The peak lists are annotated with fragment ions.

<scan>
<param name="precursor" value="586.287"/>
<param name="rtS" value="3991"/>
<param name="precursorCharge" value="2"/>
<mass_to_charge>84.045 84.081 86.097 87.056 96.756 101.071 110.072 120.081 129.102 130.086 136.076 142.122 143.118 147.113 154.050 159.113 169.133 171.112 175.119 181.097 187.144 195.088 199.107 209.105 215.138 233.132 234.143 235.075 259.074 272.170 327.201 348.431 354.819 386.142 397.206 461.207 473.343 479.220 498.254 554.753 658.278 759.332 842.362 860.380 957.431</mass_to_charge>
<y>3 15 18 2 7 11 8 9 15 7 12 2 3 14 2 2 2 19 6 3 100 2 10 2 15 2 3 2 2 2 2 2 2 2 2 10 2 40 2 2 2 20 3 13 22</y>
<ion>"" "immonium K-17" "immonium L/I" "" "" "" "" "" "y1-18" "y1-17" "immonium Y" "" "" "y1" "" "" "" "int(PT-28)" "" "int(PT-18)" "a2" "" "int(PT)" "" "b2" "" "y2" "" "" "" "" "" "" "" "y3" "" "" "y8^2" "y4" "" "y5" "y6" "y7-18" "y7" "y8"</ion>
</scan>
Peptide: TIPTTC(+57.02)TYSK
Est. probability: 99%
Other possibilities: nothing close
Calculated monoisotopic mass: 1170.5591 Da | Intensity explained: 79% | Bonds covered: 8 of 9 | From protein: WD repeat-containing protein 70 (TRIADDRAFT_57645, B3S013) | Position in protein: 294-303 | Measured neutral mass: 1170.559 Da | Order not fixed by the main ion series: T1-I2

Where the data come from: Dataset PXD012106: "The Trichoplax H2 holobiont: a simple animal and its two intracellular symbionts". Sample from Trichoplax sp. H2. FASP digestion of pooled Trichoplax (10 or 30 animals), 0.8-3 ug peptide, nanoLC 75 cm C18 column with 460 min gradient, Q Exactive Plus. The sample: material: whole animals. Enzyme: trypsin. Ion dissociation was performed by HCD.